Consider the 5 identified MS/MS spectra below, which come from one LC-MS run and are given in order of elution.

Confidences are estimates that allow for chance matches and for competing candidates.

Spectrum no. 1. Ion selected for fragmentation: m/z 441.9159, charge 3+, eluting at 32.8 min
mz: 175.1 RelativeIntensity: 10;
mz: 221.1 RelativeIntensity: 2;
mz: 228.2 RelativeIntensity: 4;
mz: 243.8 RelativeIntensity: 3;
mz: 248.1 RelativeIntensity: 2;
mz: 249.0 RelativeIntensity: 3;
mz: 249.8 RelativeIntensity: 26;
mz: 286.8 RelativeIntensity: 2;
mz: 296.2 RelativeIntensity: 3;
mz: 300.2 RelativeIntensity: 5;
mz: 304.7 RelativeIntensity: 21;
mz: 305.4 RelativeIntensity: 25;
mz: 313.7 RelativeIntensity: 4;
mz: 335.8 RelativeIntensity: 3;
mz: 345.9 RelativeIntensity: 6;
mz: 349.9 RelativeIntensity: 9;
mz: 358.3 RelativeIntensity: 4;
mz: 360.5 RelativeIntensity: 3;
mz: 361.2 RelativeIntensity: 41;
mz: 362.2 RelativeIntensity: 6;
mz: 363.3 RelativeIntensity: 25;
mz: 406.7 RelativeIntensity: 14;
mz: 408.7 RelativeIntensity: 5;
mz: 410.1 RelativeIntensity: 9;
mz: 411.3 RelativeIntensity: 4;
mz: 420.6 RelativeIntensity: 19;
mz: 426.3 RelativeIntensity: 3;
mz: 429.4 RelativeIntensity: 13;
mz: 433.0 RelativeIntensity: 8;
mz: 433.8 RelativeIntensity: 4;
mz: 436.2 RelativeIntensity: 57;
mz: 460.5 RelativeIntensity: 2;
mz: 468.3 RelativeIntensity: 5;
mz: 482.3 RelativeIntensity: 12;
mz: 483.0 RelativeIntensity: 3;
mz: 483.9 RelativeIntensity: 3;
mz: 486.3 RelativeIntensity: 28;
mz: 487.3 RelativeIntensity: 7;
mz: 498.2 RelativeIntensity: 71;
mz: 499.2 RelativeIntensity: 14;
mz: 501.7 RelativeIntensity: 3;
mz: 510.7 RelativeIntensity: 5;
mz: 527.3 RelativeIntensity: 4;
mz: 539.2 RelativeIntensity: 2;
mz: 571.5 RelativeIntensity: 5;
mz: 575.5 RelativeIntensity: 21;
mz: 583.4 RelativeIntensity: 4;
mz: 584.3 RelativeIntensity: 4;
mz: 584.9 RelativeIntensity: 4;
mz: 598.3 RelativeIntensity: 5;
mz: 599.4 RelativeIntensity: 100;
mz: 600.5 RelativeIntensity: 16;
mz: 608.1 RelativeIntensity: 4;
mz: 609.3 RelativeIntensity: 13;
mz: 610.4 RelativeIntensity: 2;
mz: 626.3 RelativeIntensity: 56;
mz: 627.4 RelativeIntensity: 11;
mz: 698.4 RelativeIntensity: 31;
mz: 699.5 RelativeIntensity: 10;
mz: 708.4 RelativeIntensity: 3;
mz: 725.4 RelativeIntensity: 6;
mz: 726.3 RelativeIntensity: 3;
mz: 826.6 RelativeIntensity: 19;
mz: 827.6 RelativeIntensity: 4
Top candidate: [+229.1629]-QAGLVQHGQ[+0.9840]R
Certainty: almost certain
Also possible: n/a
Chemical formula: C53[13C]4H95N18[15N]O17
Protein match: Vacuolar proton pump subunit B (PAPYR_10012, A0ABQ8U8N5)
Residues: 167-176
Ions assigned:
y1	175.1
y4^2	249.8
y5^2	313.7
b5^2	349.9
b1	358.3
y3	361.2
y3 13C	362.2
y6^2	363.3
precursor-18^3	436.2
b3-18	468.3
b7^2	482.3
y9^2	483.9
b3	486.3
b3 13C	487.3
y4	498.2
y4 13C	499.2
b9^2	575.5
b4	599.4
b4 13C	600.5
y5-17	609.3
y5-17 13C	610.4
y5	626.3
y5 13C	627.4
b5	698.4
b5 13C	699.5
y6	725.4
y6 13C	726.3
b6	826.6
b6 13C	827.6

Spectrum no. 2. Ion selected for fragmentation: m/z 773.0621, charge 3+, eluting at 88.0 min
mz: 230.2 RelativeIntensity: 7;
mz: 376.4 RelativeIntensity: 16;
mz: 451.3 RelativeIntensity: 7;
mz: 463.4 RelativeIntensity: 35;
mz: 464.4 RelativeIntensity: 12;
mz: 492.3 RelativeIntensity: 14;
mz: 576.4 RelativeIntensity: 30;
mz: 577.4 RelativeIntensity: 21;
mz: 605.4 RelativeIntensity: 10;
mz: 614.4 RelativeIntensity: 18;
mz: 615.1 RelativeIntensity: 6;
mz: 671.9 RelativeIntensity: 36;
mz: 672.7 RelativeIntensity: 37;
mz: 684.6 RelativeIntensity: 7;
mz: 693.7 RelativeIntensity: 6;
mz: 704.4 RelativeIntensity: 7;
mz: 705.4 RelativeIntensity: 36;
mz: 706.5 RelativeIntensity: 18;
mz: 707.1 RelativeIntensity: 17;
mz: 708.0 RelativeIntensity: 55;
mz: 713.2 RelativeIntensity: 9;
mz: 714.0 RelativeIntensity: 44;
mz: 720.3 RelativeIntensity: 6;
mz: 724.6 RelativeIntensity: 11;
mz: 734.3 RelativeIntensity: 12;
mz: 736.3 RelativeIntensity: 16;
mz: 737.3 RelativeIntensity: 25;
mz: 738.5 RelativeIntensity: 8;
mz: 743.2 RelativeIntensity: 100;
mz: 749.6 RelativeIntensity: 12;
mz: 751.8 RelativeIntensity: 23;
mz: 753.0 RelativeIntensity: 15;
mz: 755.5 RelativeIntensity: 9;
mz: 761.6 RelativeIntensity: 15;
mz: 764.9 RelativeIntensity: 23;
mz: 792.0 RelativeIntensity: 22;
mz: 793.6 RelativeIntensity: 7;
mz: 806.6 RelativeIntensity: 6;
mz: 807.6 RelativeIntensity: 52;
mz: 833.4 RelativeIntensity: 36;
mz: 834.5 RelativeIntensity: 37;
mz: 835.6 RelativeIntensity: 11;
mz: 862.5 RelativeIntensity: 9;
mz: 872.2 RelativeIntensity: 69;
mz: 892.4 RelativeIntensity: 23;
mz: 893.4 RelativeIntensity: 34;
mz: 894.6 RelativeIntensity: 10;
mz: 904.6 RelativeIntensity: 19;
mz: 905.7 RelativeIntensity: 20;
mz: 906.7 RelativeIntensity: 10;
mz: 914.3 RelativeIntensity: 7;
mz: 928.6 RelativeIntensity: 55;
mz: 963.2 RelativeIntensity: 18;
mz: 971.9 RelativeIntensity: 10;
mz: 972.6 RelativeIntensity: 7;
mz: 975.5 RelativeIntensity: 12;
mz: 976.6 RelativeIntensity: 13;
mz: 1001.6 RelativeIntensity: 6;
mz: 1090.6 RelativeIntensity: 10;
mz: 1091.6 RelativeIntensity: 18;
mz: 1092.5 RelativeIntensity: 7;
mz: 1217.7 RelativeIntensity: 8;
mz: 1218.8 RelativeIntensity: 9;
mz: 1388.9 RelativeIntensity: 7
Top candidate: [+229.1629]-FDEN[+0.9840]GVPTHDAAGAELSK[+229.1629]
Certainty: highly likely
Also possible: n/a
Chemical formula: C95[13C]8H159N23[15N]2O35
Protein match: cysteine--tRNA ligase (PAPYR_3991, A0ABQ8UL42)
Residues: 617-634
Ions assigned:
y1	376.4
y2	463.4
y2 13C	464.4
b2	492.3
y3	576.4
b9-18^2 or y10-18^2	605.4
b9^2 or y10^2	614.4
b10^2	671.9
y12-18^2	704.4
y4	705.4
y4 13C	706.5
b11^2	707.1
y12^2	713.2
b4	736.3
b12^2	743.2
y6	833.4
b15-18^2	862.5
b6	892.4
y7	904.6
b17^2	971.9
y8	975.5
y9 or b8	1090.6

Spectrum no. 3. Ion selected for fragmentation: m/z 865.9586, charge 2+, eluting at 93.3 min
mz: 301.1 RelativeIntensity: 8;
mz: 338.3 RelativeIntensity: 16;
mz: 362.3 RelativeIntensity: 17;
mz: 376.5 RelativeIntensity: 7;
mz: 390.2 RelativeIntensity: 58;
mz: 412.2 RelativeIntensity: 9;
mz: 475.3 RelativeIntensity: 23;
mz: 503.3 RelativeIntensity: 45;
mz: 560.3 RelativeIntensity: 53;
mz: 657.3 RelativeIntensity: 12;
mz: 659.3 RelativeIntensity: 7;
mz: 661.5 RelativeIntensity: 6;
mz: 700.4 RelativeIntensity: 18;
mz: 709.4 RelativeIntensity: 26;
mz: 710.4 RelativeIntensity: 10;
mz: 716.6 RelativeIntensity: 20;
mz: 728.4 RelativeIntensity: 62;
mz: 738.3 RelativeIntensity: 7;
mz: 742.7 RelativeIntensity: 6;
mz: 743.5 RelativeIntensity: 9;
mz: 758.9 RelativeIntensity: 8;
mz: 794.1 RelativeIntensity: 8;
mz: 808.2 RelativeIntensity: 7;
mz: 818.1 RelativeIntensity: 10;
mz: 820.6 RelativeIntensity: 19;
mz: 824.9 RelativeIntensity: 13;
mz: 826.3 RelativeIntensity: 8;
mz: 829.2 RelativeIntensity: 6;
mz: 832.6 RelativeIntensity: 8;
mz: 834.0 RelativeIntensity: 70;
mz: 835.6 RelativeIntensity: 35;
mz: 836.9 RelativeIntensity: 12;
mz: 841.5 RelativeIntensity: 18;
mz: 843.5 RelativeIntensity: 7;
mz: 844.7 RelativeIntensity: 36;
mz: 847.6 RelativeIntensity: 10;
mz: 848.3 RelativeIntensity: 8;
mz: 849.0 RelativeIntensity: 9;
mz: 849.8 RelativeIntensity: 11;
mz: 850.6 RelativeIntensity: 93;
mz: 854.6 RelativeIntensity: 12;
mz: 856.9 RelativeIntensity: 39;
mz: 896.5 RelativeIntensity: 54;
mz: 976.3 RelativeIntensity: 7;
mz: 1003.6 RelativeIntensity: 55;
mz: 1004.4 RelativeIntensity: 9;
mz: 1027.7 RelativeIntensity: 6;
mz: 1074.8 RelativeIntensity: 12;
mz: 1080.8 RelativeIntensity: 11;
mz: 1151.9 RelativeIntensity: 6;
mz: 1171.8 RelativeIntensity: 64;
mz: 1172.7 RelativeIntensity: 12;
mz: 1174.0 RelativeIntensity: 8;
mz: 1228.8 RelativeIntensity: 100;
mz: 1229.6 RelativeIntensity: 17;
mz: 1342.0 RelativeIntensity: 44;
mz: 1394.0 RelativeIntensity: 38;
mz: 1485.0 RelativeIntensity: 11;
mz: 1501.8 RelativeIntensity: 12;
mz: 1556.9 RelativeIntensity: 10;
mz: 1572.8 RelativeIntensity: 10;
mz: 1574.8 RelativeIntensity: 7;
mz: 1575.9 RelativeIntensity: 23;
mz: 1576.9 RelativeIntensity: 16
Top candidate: [+229.1629]-C[+57.0215]IGPAPAPSALEYR
Certainty: almost certain
Also possible: n/a
Chemical formula: C74[13C]4H124N19[15N]O22S
Protein match: Coatomer subunit beta (PAPYR_2611, A0ABQ8US33)
Residues: 860-873
Ions assigned:
y2	338.3
a1	362.3
b1	390.2
a2	475.3
b2	503.3
b3	560.3
b4	657.3
a5	700.4
b5	728.4
y6	738.3
y7	835.6
precursor-18^2	856.9
b7	896.5
y9	1003.6
y9 13C	1004.4
y10	1074.8
b9	1080.8
b10	1151.9
y11	1171.8
y11 13C	1172.7
y12	1228.8
y12 13C	1229.6
y13	1342.0
b12	1394.0
b13	1556.9

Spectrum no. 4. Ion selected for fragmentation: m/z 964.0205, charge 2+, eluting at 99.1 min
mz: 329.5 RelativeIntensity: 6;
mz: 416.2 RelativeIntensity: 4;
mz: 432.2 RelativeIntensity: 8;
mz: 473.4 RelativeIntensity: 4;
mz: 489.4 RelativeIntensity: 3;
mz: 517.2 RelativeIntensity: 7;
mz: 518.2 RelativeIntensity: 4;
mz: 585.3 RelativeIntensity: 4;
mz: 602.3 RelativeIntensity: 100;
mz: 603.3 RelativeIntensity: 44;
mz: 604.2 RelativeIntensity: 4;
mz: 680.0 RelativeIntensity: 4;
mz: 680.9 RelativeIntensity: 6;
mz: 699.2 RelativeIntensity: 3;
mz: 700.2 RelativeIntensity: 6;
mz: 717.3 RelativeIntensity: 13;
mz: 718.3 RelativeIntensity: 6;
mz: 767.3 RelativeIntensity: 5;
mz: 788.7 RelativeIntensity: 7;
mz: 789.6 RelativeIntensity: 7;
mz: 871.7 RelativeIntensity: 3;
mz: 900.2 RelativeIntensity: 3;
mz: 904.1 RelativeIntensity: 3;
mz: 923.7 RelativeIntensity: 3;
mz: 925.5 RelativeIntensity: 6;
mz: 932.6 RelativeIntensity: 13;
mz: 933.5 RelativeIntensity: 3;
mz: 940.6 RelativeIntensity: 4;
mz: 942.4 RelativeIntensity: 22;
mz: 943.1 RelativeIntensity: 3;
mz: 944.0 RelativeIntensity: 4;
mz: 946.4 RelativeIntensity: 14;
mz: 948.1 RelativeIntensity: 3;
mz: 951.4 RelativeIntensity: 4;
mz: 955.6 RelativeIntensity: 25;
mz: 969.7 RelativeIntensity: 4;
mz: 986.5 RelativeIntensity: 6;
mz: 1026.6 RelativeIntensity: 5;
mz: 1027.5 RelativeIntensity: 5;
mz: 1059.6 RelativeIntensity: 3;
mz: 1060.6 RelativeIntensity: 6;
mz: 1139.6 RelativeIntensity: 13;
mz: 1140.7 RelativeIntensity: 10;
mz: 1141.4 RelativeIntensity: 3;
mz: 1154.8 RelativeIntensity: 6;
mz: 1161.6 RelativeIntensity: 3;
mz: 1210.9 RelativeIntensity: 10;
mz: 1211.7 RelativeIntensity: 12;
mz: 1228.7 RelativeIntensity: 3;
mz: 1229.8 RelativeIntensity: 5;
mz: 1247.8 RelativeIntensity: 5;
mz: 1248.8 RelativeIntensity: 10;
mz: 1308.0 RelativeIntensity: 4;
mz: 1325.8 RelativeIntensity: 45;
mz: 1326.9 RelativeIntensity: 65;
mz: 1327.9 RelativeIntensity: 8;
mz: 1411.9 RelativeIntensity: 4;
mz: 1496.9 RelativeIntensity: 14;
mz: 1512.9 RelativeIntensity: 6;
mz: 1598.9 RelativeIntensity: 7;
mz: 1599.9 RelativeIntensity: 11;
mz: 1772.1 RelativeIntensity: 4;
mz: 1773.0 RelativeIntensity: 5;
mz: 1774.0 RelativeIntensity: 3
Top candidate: [+229.1629]-VSTYSTTGIAN[+0.9840]SVLAGR
Certainty: almost certain
Also possible: n/a
Chemical formula: C80[13C]4H140N21[15N]O29
Protein match: Narbonolide/10-deoxymethynolide synthase PikA1 (PAPYR_8948, A0ABQ8U9J5)
Residues: 9418-9434
Ions assigned:
b1	329.5
a3	489.4
b3	517.2
y6	602.3
y6 13C	603.3
y7	717.3
y7 13C	718.3
b5	767.3
y10-18	940.6
b7-18	951.4
b7	969.7
b8	1026.6
y11	1059.6
b9	1139.6
b9 13C	1140.7
b10	1210.9
y13-18	1229.8
y13	1247.8
b11	1325.8
y16	1598.9

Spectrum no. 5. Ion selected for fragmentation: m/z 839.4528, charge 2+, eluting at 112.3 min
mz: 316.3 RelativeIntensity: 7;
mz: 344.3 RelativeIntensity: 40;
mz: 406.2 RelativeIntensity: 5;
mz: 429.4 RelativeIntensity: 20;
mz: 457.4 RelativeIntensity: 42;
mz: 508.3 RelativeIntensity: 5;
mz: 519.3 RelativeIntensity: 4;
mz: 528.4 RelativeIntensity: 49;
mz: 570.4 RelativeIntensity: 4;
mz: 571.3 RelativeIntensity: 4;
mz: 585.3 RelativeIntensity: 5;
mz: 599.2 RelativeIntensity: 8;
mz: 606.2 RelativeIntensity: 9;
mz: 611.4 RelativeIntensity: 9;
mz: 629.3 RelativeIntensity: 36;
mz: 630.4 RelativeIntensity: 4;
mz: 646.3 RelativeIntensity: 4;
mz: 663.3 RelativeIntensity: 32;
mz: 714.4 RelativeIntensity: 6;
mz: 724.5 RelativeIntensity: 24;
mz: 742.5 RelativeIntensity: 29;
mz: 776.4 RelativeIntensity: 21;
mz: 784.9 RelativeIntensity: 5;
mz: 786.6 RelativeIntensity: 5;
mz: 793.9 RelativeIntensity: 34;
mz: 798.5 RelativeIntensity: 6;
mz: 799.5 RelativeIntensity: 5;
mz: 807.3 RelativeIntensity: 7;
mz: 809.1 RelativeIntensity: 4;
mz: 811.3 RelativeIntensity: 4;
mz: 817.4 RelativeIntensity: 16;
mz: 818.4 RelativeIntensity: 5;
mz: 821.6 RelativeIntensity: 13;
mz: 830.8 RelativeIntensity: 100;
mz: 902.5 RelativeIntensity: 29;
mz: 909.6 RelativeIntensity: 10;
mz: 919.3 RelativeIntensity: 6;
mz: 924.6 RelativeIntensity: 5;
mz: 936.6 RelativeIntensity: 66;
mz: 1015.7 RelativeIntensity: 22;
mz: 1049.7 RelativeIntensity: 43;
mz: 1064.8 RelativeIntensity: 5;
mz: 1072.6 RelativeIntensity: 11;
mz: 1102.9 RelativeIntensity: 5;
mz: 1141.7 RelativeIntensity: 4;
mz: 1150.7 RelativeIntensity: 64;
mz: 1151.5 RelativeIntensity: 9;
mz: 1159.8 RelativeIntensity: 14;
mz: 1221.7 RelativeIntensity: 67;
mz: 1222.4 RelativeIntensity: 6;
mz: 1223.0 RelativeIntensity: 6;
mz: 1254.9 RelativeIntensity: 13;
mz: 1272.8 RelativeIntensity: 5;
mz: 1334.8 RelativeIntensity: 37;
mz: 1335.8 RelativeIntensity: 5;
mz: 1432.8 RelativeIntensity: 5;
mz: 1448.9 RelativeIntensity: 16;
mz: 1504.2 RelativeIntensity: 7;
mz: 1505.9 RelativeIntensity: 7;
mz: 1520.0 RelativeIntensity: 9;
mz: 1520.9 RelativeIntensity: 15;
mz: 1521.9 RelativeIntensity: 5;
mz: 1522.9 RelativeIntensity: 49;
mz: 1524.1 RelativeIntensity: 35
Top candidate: [+229.1629]-NLATIC[+57.0215]LGSLC[+57.0215]AR
Certainty: almost certain
Also possible: n/a
Chemical formula: C67[13C]4H125N20[15N]O21S2
Protein match: Cullin-associated NEDD8-dissociated protein 1 (PAPYR_1660, A0ABQ8UUC3)
Residues: 70-82
Ions assigned:
a1	316.3
b1	344.3
y3	406.2
a2	429.4
b2	457.4
y4	519.3
b3	528.4
y5	606.2
b4-18 or y11^2	611.4
b4	629.3
b4 13C	630.4
y6	663.3
b5-18	724.5
b5	742.5
y7	776.4
precursor-18^2	830.8
b6	902.5
y8	936.6
b7	1015.7
y9	1049.7
b8	1072.6
b9-18	1141.7
y10	1150.7
y10 13C	1151.5
b9	1159.8
y11	1221.7
b10-18	1254.9
b10	1272.8
y12	1334.8
y12 13C	1335.8
b11	1432.8

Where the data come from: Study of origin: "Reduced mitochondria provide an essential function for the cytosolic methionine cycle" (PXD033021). The material is from Paratrimastix pyriformis. Conditions of this sample: material: cells; tmt channels: differential centrifugation subcellular fractions (LOPIT). Cleavage enzyme: trypsin. Fragment spectra were generated by CID and measured on Orbitrap Fusion. Fragment tolerance: 0.5 m/z.